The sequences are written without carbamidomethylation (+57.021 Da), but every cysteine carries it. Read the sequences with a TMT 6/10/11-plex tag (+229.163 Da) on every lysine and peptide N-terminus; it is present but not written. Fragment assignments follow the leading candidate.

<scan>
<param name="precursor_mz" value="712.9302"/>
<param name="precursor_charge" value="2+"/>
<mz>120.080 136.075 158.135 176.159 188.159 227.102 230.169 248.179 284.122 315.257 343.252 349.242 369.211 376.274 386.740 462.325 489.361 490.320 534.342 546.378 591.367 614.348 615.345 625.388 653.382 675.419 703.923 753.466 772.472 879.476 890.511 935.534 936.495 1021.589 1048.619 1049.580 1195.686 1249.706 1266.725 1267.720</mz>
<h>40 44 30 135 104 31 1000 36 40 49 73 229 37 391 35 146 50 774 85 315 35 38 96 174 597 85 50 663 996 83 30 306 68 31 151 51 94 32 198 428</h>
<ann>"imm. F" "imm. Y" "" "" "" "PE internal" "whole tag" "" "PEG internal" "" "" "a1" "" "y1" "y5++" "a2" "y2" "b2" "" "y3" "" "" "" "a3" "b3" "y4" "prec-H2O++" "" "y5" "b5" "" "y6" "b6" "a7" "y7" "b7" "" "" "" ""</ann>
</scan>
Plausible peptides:
1. FLYPEGIK (99%)
Modifications: only the fixed ones
Elemental formula: C64[13C]8H111N11[15N]2O16
Explained intensity: 72%
Cleavages seen: 7 of 7
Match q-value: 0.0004
From protein: 10-formyltetrahydrofolate dehydrogenase (NEMVEDRAFT_v1g200699, A7RQR3)
Species: Nematostella vectensis
Residues whose order the peaks leave open: none

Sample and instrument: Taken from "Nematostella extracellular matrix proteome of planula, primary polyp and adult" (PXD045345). Biological source: Nematostella vectensis. Conditions of this sample: material: decellularized mesoglea (extracellular matrix). Proteolysis was carried out with trypsin. Measured on Q Exactive.